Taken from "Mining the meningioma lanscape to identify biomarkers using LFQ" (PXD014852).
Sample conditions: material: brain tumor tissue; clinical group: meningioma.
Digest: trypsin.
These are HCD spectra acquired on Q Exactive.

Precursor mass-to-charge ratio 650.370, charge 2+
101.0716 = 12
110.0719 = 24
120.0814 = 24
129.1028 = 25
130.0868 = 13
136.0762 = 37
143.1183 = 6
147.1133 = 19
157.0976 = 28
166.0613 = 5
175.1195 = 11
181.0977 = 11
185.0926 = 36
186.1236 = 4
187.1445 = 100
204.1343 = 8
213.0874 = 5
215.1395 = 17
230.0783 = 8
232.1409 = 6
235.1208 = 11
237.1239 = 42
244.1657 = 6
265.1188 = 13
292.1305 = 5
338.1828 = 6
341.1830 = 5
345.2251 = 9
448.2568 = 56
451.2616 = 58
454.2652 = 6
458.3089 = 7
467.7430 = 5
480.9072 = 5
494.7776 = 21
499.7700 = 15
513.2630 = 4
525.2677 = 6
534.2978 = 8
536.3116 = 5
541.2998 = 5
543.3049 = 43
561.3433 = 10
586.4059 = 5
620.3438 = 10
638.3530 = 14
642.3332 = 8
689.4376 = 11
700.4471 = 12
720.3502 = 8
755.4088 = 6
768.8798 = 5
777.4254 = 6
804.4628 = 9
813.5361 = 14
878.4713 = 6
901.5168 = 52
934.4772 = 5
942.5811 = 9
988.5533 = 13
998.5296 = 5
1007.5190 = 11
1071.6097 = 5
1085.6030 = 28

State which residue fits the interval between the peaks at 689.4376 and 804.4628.
They sit 115.0252 apart, and that matches aspartate (D) (residue mass 115.0269).

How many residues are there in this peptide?
Residues: 12.

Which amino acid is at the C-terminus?
Lysine, written K.

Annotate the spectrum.
imm(F): 120.0814
y1-H2O+: 129.1028
y1-NH3+: 130.0868
y1+: 147.1133
internal PS-CO: 157.0976
internal PS: 185.0926
a2+: 187.1445
internal PD: 213.0874
b2+: 215.1395
internal PDK: 341.1830
y6++: 345.2251
y4+: 448.2568
y8++: 451.2616
internal PDKL: 454.2652
y9++: 494.7776
internal PSPDK: 525.2677
y10-H2O++: 534.2978
y10++: 543.3049
y5+: 561.3433
internal PSPDKL: 638.3530
y6+: 689.4376
y7+: 804.4628
y8+: 901.5168
y9+: 988.5533
y10+: 1085.6030

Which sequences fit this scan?
TLPSPDKLPGFK
Match probability: 98%

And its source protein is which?
Ubiquitin-like modifier-activating enzyme 1 (UBA1, P22314), residues 832 to 843.

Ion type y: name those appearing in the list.
y1, y4, y5, y6, y7, y8, y9 and y10.